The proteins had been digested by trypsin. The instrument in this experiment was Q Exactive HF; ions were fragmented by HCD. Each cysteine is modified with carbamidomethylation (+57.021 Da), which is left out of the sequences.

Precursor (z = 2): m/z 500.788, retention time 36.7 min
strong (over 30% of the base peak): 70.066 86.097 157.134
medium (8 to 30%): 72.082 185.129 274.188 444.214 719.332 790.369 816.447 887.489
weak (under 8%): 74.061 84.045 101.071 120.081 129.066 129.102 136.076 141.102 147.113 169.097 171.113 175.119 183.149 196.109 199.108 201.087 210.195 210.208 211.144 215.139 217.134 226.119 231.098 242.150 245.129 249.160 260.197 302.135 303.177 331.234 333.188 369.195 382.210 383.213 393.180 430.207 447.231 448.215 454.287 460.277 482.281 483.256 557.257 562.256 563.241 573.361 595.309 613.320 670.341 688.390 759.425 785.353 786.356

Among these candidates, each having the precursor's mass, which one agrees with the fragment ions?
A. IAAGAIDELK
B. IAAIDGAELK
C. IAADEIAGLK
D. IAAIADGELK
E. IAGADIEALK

E (IAGADIEALK). Matched b and y fragment ions: 6 for A, 6 for B, 6 for C, 5 for D and 12 for E.

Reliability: very strong
Annotation:
immonium E-H2O	84.045
immonium L/I	86.097
int AG-CO	101.071
int AG	129.066
y(1)-H2O	129.102
y(1)	147.113
a(2)	157.134
b(2)	185.129
int EA	201.087
b(3)	242.150
y(2)	260.197
y(3)	331.234
y(4)	460.277
y(5)	573.361
b(7)	670.341
y(6)	688.390
y(7)	759.425
y(8)	816.447
y(9)	887.489